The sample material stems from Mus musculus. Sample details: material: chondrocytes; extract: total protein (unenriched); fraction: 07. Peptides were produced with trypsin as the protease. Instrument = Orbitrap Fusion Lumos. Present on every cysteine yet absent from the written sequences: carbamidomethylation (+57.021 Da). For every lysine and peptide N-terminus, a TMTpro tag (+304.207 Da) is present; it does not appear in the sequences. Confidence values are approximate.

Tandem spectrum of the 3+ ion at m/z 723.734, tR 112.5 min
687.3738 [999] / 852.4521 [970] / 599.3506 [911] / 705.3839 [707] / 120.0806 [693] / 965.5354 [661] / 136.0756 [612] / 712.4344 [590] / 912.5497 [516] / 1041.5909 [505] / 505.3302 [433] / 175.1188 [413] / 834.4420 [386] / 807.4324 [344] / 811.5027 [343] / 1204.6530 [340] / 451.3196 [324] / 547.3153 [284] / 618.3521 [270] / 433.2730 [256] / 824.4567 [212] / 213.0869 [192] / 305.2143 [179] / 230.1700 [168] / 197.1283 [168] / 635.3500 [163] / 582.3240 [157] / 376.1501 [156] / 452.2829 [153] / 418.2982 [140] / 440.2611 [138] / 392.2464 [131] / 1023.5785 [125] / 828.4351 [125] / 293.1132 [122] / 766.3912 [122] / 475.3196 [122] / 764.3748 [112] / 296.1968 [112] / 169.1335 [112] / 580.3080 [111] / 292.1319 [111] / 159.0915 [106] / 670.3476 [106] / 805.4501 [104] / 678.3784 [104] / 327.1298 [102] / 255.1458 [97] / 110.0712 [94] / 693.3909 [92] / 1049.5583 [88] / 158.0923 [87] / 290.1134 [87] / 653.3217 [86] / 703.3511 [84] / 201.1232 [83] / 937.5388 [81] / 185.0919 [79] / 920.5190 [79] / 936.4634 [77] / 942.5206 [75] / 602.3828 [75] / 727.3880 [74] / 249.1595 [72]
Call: QNASFLYETVLPVVER
Est. probability: 0.99
Modifications: only the fixed ones
Calculated mass: 2168.1802 Da
Intensity explained: 70%
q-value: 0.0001
Protein: Exocyst complex component 8 (Exoc8, Q6PGF7)
Location: 667-682
Organism: Mus musculus
Neutral mass: 2168.180 Da
Order not shown by the fragments: P12-E15
Fragment ions: 120.0806 imm F, 136.0756 imm Y, 158.0923 y1-NH3, 169.1335 int(PV-CO), 175.1188 y1, 197.1283 int(PV), 201.1232 int(TV), 293.1132 int(YE), 296.1968 int(PVV), 305.2143 intact tag, 433.2730 b1, 547.3153 b2, 582.3240 y5-NH3, 599.3506 y5, 618.3521 b3, 687.3738 b4-H2O, 705.3839 b4, 712.4344 y6, 811.5027 y7, 824.4567 a5, 834.4420 b5-H2O, 852.4521 b5, 912.5497 y8, 937.5388 a6, 965.5354 b6, 1023.5785 y9-H2O, 1041.5909 y9, 1204.6530 y10
Likely interfering peptide: SIPPYNTEVTETTIVITWTPAPR (4+, m/z 723.39): 440.2611 y4, 505.3302 b2, 602.3828 b3, 727.3880 y6, 828.4351 y7